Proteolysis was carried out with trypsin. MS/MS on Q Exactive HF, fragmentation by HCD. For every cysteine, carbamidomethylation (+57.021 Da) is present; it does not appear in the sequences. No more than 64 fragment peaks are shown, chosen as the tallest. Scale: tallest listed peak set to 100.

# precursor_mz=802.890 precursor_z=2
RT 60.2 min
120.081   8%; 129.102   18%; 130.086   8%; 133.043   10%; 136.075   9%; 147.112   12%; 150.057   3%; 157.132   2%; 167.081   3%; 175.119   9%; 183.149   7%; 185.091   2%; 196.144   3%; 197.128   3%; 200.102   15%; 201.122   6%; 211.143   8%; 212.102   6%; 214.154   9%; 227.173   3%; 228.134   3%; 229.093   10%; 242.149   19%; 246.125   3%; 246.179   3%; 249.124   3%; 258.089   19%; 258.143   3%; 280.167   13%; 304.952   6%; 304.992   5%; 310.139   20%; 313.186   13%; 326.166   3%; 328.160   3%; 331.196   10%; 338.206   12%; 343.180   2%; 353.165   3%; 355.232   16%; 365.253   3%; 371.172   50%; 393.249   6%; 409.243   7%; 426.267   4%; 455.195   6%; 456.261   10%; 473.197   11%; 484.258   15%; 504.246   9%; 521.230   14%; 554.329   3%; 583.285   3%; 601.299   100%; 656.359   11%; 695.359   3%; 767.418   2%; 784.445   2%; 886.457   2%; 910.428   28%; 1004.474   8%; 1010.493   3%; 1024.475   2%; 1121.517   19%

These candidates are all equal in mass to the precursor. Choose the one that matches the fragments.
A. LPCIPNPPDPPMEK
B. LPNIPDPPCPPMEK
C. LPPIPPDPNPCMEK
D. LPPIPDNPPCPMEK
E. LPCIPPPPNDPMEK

Best fit: A

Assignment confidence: near certain, 99%
Fragment annotation:
147.112 y1
504.246 y4
601.299 y5
910.428 y8
1024.475 y9
1121.517 y10
211.143 b2
371.172 b3
484.258 b4
695.359 b6
1004.474 b9
129.102 y1-18
130.086 y1-17
258.143 y2-18
583.285 y5-18
353.165 b3-18
183.149 a2
343.180 a3
456.261 a4
212.102 PN internal
258.089 PC internal
310.139 PPD internal
455.195 PPME internal
521.230 PNPPD internal
133.043 imm. C(cam)